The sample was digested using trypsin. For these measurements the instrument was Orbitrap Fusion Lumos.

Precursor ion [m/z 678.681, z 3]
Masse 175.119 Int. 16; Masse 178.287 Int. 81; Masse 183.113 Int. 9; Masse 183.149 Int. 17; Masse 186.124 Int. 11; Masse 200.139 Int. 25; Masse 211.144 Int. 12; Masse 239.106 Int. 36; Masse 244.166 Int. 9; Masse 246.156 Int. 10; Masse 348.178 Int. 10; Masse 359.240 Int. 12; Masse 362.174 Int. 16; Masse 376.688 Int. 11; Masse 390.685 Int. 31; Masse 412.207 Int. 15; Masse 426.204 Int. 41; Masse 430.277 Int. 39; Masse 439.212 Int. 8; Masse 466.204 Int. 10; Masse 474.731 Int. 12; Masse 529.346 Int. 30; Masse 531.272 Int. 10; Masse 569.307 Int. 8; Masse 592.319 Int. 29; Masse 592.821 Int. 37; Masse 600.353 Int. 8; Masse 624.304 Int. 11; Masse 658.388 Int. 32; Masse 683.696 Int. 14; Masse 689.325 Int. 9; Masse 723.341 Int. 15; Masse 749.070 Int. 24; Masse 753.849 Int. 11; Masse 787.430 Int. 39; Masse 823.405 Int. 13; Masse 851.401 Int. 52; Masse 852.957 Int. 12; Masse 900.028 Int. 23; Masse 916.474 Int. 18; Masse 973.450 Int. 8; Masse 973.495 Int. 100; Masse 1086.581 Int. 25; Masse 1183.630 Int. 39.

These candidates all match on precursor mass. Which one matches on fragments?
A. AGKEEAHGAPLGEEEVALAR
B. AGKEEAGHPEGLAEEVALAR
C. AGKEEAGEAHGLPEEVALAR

A, AGKEEAHGAPLGEEEVALAR. Counting the matched b and y ions gives 20 for A, 10 for B and 8 for C.

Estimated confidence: 98%
Peaks accounted for:
* 175.119 = y1
* 183.149 = int. PL-28
* 186.124 = int. GK
* 211.144 = int. PL
* 246.156 = y2
* 359.240 = y3
* 362.174 = b7(2+)
* 390.685 = b8(2+)
* 426.204 = b9(2+)
* 430.277 = y4
* 474.731 = b10(2+)
* 529.346 = y5
* 531.272 = b11(2+)
* 592.319 = y11(2+)
* 592.821 = y11(2+) isotope
* 624.304 = b13(2+)
* 658.388 = y6
* 723.341 = b7
* 787.430 = y7
* 823.405 = a9
* 851.401 = b9
* 916.474 = y8
* 973.495 = y9
* 1086.581 = y10
* 1183.630 = y11